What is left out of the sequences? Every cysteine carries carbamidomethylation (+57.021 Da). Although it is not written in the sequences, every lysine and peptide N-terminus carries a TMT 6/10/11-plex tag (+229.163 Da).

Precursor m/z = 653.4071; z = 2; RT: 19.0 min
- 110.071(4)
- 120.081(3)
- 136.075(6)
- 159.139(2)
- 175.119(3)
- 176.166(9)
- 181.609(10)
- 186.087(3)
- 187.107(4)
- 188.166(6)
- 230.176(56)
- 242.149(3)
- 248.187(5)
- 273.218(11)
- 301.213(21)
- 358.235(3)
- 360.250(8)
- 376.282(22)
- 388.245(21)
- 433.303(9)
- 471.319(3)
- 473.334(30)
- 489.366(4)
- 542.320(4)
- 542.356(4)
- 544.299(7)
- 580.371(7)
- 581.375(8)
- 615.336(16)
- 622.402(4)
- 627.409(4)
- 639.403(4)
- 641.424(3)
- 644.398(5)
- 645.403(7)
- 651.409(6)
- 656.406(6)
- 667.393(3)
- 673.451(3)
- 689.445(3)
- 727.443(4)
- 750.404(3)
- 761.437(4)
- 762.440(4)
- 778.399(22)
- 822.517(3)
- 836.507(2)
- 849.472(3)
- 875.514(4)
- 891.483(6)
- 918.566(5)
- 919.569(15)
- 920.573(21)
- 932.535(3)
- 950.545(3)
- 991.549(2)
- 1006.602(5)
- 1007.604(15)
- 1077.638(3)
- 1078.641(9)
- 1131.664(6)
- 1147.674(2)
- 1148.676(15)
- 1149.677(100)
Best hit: AGLAVASMK - fairly confident
Modified residues: only the fixed ones
Molecular formula: C52[13C]8H106N12[15N]2O15S
Precursor mass error: +8.0 ppm
Cleavages seen: 6 of 8
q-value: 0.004
Protein's organism: Escherichia coli
Interpreted peaks:
273.218  a1
301.213  b1
358.235  b2
376.282  y1
471.319  b3
542.356  b4
641.424  b5
644.398  precursor-H2O++

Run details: The sample was prepared from Escherichia coli. The study tests how a high-abundance recombinant protein (BSA) interferes with quantification of E. coli host cell proteins in TMT-multiplexed carrier-proteome experiments. It compares MS2 and MS3 (SPS with real-time search) acquisition methods and introduces an interference detection channel to flag co-isolation and co-fragmentation. Digested with trypsin. Acquired on Orbitrap Fusion with HCD.